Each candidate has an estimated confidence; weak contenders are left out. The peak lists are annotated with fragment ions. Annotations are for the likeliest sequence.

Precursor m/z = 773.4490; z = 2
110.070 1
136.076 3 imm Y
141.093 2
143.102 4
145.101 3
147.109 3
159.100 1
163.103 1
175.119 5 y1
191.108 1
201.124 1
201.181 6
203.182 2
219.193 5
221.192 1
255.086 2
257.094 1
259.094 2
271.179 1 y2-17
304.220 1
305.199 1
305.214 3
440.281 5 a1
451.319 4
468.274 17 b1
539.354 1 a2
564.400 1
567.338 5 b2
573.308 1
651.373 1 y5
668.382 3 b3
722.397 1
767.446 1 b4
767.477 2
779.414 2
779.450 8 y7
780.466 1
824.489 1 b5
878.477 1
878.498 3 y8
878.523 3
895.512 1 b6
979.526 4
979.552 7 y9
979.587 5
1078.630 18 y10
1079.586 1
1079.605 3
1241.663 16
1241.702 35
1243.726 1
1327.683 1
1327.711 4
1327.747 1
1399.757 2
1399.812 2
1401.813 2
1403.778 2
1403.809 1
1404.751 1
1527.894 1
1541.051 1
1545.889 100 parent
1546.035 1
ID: [iTRAQ8plex]-YVTVGAYSLLR 0.99
Mods: an iTRAQ 8-plex tag on the N-terminus
Intensity explained: 56%
Protein: Uncharacterized protein (Ahy_B03g064011, A0A444ZYG1)
Order taken from the database: Y7-L10

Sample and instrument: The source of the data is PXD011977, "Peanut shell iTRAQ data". Origin (species): Arachis hypogaea. Sample details: run type: fraction series; material: shell; extract: high-pH reversed-phase peptide fraction; itraq channels: mixed treatment conditions. The peptides come from proteins digested with trypsin. MS used: TripleTOF 5600.